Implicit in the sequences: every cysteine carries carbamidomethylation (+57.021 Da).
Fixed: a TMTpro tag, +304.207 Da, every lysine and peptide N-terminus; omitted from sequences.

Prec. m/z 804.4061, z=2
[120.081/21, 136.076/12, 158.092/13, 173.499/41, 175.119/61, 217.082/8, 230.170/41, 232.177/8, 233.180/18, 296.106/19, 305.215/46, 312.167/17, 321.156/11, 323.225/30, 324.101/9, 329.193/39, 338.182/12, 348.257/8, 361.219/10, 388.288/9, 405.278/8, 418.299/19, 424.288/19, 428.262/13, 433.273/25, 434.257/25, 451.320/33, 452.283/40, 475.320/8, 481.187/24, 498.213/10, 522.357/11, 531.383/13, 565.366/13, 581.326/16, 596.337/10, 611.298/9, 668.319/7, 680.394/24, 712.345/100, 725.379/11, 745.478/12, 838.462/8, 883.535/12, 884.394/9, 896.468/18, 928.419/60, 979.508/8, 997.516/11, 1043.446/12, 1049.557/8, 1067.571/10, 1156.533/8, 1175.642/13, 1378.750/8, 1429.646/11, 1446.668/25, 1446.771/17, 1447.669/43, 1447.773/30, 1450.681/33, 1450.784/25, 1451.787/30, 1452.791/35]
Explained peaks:
175.119 → y1 +R
338.182 → y2 +Y
498.213 → y3 +C
611.298 → y4 +I
712.345 → y5 +T
928.419 → y7 +TD
1043.446 → y8 +D
1156.533 → y9 +L
452.283 → b1 +F
565.366 → b2 +L
680.394 → b3 +D
896.468 → b5 +TD
997.516 → b6 +T
158.092 → y1-NH3
321.156 → y2-NH3
481.187 → y3-NH3
979.508 → b6-H2O
424.288 → a1
120.081 → immonium F
136.076 → immonium Y
305.215 → whole tag
Best candidate: FLDTDTICYR
How sure: secure, 99%
PTMs: only the fixed ones
Molecular formula: C65[13C]7H111N15[15N]2O22S
Monoisotopic mass: 1606.7986 Da
Intensity explained: 40%
Bond coverage: 8 of 9
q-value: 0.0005
Taxon: Rattus norvegicus
Neutral mass: 1606.798 Da
Residues whose order the peaks leave open: T4-D5

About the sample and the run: Sample organism: Rattus norvegicus. Experimental condition: material: whole brain. The proteins were cleaved with trypsin. The instrument in this experiment was Orbitrap Fusion; ions were fragmented by HCD.